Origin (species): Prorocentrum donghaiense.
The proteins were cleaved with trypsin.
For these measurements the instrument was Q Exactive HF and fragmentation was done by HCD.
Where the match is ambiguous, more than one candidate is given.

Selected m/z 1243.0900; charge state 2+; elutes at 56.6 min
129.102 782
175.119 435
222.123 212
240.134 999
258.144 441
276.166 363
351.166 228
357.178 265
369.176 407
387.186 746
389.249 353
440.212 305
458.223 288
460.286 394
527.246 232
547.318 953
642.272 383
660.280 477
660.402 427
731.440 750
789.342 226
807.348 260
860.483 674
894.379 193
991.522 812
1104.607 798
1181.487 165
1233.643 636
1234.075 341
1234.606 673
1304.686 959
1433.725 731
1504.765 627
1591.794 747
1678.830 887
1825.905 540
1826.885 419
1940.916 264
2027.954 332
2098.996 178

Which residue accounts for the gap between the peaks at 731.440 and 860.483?
Between the peaks lies a gap of 129.043, matching glutamate (E), for which the residue mass is 129.043.

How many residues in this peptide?
The peptide has 23 residues.

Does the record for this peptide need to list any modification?
No, none to report.

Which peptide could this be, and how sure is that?
EKEASDFSSAEAELMEALSALTR (confidence 99%)

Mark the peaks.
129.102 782 unknown
175.119 435 y1
222.123 212 unknown
240.134 999 b2-H2O
258.144 441 b2
276.166 363 y2
351.166 228 unknown
357.178 265 unknown
369.176 407 b3-H2O
387.186 746 b3
389.249 353 y3
440.212 305 b4-H2O
458.223 288 b4
460.286 394 y4
527.246 232 b5-H2O
547.318 953 y5
642.272 383 b6-H2O
660.280 477 b6
660.402 427 y6
731.440 750 y7
789.342 226 b7-H2O
807.348 260 b7
860.483 674 y8
894.379 193 b8
991.522 812 y9
1104.607 798 y10
1181.487 165 b11
1233.643 636 y11
1234.075 341 precursor-H2O^2+
1234.606 673 unknown
1304.686 959 y12
1433.725 731 y13
1504.765 627 y14
1591.794 747 y15
1678.830 887 y16
1825.905 540 y17
1826.885 419 unknown
1940.916 264 y18
2027.954 332 y19
2098.996 178 y20

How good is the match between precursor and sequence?
Error -1.4 ppm vs. calculated m/z 1243.0918.

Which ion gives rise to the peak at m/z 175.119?
m/z 175.119 represents y1, namely the last residue (R), charge 1+.

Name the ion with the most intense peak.
m/z: 240.134 | Ion: b2-H2O | Description: the first 2 residues (EK), charge 1+ after loss of water